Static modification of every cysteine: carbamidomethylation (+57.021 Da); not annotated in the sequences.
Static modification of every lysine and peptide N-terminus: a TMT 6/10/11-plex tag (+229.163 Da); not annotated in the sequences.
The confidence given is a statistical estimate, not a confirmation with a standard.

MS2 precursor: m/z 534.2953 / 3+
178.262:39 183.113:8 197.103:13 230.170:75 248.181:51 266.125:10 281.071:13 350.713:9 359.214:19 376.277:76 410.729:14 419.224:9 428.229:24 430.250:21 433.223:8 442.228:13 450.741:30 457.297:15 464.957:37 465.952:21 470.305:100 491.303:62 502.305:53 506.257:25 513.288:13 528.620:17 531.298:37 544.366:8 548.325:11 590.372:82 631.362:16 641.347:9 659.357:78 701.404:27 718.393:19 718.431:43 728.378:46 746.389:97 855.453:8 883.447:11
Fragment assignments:
m/z 376.277: y1 +K
m/z 491.303: y2 +D
m/z 590.372: y3 +V
m/z 718.431: y4 +Q
m/z 359.214: b1 +E
m/z 430.250: b2 +A
m/z 531.298: b3 +T
m/z 659.357: b4 +Q
m/z 746.389: b5 +S
m/z 883.447: b6 +H
m/z 442.228: b6 2+
m/z 506.257: b7 2+ +Q
m/z 701.404: y4-NH3
m/z 350.713: y4-H2O 2+
m/z 513.288: b3-H2O
m/z 641.347: b4-H2O
m/z 728.378: b5-H2O
m/z 433.223: b6-H2O 2+
m/z 631.362: a4
m/z 718.393: a5
m/z 855.453: a6
m/z 528.620: precursor-NH3 3+
m/z 266.125: int HQ
m/z 230.170: tag ion
Assignment: EATQSHQVDK (0.99)
Calculated monoisotopic mass: 1599.8622 Da | Error: +1.1 ppm | Explained intensity: 65% | Bond coverage: 9 of 9 | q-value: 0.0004 | Stretches of unproven order: none

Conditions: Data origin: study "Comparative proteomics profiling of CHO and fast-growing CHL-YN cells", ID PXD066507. This one is from Cricetulus griseus. Conditions of this sample: tmt channels: CHO-K1-IgG cells, CHL-YN-IgG cells, lung tissue (triplicates); fraction: 24. The protein sample was treated with trypsin for digestion. Instrument and fragmentation method: Orbitrap Fusion Lumos, HCD.